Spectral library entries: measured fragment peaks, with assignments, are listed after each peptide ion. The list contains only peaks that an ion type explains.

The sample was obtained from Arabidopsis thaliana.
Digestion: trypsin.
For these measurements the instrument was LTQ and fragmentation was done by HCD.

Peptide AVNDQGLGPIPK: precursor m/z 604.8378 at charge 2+
101.071 : 9 <imm(Q)>
129.102 : 100 <y1-H2O+>
130.086 : 29 <y1-NH3+>
143.118 : 92 <a2+>
147.113 : 58 <y1+>
171.113 : 46 <b2+>
226.155 : 13 <y2-H2O+>
244.165 : 81 <y2+>
511.328 : 19 <y5+>
681.432 : 28 <y7+>
924.514 : 10 <y9+>
1038.556 : 22 <y10+>
P(correct): 99%

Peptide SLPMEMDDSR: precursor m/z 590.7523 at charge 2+
102.055 : 33 <imm(E)>
104.053 : 23 <imm(M)>
173.128 : 100 <a2+>
175.119 : 64 <y1+>
201.123 : 32 <b2+>
262.151 : 84 <y2+>
358.143 : 27 <internal-PME>
490.694 : 86 <y8++>
623.245 : 27 <y5+>
752.286 : 72 <y6+>
883.327 : 41 <y7+>
980.372 : 40 <y8+>
P(correct): 99%